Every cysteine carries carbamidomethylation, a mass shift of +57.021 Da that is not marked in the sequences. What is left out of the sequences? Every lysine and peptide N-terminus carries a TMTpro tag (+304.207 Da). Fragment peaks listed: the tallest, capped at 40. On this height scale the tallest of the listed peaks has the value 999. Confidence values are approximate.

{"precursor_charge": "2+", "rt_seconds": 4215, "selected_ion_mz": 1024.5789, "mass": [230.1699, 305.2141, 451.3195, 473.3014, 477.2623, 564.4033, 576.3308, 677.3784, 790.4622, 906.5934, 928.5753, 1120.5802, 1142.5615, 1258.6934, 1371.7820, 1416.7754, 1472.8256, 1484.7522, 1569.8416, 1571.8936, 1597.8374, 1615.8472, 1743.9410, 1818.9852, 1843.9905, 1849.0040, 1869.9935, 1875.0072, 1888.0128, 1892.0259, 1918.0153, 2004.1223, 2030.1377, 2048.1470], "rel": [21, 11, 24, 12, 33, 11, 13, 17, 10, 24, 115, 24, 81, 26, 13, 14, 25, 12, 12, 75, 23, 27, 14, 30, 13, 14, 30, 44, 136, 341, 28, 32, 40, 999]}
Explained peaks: 305.2141 = intact tag, 451.3195 = y(1), 477.2623 = b(2), 564.4033 = y(2), 576.3308 = b(3), 677.3784 = b(4), 790.4622 = b(5), 906.5934 = y(6), 1142.5615 = b(8), 1258.6934 = y(9), 1371.7820 = y(10), 1472.8256 = y(11), 1484.7522 = b(12), 1569.8416 = a(13), 1571.8936 = y(12), 1597.8374 = b(13), 2048.1470 = p
Ranked matches:
1) GDVTITNDGATILK plus a sodium ion in place of a proton (+21.982 Da), site not determined (prob. 90%)
Observed mass: 2047.143 Da

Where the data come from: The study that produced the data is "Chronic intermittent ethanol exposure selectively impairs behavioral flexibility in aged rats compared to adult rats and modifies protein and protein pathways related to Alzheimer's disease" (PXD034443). The origin of the sample is Rattus norvegicus. The sample: material: hippocampus; time: young adult (8 weeks old at start); tmt mix: ethanol gavage and water gavage rats; fraction: 24. Digestion protease: trypsin. Tandem mass spectra were obtained on Q Exactive HF.